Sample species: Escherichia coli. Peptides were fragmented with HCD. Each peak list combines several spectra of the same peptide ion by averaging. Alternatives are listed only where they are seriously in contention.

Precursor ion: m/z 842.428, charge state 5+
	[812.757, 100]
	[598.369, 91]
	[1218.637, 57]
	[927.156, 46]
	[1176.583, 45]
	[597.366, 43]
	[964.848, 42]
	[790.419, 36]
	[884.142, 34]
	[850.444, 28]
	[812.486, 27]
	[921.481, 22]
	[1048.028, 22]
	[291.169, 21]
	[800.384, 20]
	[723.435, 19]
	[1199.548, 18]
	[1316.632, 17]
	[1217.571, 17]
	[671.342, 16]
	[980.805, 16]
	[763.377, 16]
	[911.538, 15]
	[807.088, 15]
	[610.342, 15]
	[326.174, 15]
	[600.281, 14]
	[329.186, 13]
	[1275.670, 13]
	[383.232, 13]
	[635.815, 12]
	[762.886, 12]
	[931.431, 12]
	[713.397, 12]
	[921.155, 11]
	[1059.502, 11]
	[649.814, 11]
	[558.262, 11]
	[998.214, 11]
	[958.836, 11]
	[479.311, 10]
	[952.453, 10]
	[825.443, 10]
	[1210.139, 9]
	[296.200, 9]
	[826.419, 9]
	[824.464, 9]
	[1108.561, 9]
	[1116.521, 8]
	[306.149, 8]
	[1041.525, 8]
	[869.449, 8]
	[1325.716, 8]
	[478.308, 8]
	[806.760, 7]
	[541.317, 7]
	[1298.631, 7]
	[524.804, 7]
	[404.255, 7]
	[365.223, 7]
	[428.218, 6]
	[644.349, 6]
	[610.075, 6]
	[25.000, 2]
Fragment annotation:
mz,ion
291.169,y3
404.255,y4
541.317,y5
713.397,y7
812.486,y8
911.538,y9
524.804,y10++
610.342,y12++
1218.637,y22++
812.757,y22+++
850.444,y23+++
1325.716,y24++
884.142,y24+++
927.156,y25+++
964.848,y26+++
329.186,b3
558.262,b5
671.342,b6
800.384,b7
931.431,b8
1059.502,b9
1116.521,b10
1217.571,b11
1316.632,b12
1108.561,b20++
1210.139,y22-NH3++
1199.548,b11-H2O
600.281,b11-H2O++
1298.631,b12-H2O
649.814,b12-H2O++
Matches:
  AKEDNIEMQGTVLETLPNTMFRVELENGHVVTAHISGK	99%
Modified residues: none; Elemental formula: C181H295N51O60S2; Calculated mass: 4207.1042 Da; Intensity explained: 53%; Bond coverage: 22 of 37; Protein's organism: Escherichia coli